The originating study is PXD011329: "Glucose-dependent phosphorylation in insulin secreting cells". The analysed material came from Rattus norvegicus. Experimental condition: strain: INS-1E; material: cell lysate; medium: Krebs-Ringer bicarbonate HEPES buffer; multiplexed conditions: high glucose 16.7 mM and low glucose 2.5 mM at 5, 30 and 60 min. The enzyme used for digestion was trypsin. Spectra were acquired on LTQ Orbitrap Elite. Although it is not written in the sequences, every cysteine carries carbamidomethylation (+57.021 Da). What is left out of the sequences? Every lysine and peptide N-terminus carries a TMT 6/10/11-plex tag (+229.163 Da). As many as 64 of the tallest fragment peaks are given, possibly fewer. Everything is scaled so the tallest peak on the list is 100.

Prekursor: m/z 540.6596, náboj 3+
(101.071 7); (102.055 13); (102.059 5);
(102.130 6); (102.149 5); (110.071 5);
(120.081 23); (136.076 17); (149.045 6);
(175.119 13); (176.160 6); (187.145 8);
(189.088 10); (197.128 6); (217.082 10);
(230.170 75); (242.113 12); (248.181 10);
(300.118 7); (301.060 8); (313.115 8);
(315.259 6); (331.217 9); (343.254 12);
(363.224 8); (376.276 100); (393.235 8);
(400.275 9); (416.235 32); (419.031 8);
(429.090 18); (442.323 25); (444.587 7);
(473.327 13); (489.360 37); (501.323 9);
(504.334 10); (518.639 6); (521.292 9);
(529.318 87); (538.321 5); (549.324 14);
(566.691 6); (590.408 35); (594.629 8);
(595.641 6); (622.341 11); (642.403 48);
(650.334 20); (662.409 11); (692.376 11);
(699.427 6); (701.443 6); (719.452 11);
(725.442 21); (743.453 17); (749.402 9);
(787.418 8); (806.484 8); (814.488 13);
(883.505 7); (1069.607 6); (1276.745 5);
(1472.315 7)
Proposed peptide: DALITASETLK - confident
Modifications: only the fixed ones
Elemental formula: C66[13C]8H128N14[15N]2O23
Calculated mass: 1618.9547 Da
Error: +1.4 ppm
Explained intensity: 55%
Measured neutral mass: 1618.957 Da
Stretches of unproven order: D1-A2
Identified fragments:
(101.071 7) n/a; (102.055 13) Imm-E; (102.059 5) n/a;
(102.130 6) n/a; (102.149 5) n/a; (110.071 5) n/a;
(120.081 23) n/a; (136.076 17) n/a; (149.045 6) n/a;
(175.119 13) n/a; (176.160 6) n/a; (187.145 8) n/a;
(189.088 10) internal-SE-28; (197.128 6) n/a; (217.082 10) internal-SE;
(230.170 75) whole tag; (242.113 12) n/a; (248.181 10) n/a;
(300.118 7) n/a; (301.060 8) n/a; (313.115 8) n/a;
(315.259 6) n/a; (331.217 9) n/a; (343.254 12) n/a;
(363.224 8) n/a; (376.276 100) y1; (393.235 8) n/a;
(400.275 9) n/a; (416.235 32) b2; (419.031 8) n/a;
(429.090 18) n/a; (442.323 25) n/a; (444.587 7) n/a;
(473.327 13) n/a; (489.360 37) y2; (501.323 9) a3;
(504.334 10) n/a; (518.639 6) n/a; (521.292 9) n/a;
(529.318 87) b3; (538.321 5) n/a; (549.324 14) n/a;
(566.691 6) n/a; (590.408 35) y3; (594.629 8) n/a;
(595.641 6) n/a; (622.341 11) n/a; (642.403 48) b4;
(650.334 20) n/a; (662.409 11) n/a; (692.376 11) n/a;
(699.427 6) n/a; (701.443 6) y4-18; (719.452 11) y4;
(725.442 21) b5-18; (743.453 17) b5; (749.402 9) n/a;
(787.418 8) n/a; (806.484 8) y5; (814.488 13) b6;
(883.505 7) b7-18; (1069.607 6) n/a; (1276.745 5) n/a;
(1472.315 7) n/a